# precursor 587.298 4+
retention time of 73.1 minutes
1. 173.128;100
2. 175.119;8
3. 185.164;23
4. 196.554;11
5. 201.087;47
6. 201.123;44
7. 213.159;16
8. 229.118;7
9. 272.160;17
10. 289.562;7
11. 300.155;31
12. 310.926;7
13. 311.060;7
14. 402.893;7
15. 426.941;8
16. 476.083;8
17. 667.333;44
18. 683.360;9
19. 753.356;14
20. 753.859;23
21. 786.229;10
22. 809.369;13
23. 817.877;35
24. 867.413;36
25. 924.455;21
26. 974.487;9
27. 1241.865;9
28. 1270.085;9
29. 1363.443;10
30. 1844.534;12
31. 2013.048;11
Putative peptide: SLAEVLVEGDHRGHYSHGLNR (prob. 90%)
Mods: none
Calculated monoisotopic mass: 2345.1625 Da
Matched intensity: 76%
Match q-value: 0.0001
From protein: Uncharacterized oxidoreductase YjmC-like (LOC115587339, A0A671UD72)
Organism: Sparus aurata
Neutral mass: 2345.163 Da
Fragment annotation:
173.128 a2
175.119 y1
185.164 int(VL-CO)
201.087 int(AE)
201.123 b2
213.159 int(VL)
229.118 int(EV)
272.160 b3
300.155 int(AEV)
667.333 y11 2+
683.360 y6
753.356 y13 2+
753.859 y13 2+ iso1
809.369 y14-NH3 2+
817.877 y14 2+
867.413 y15 2+

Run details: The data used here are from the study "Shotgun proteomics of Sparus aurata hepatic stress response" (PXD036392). Derived from Sparus aurata. Experimental condition: material: liver; trial: overcrowding; time: 54 days. Peptides were generated by digestion with trypsin. Instrument = Q Exactive.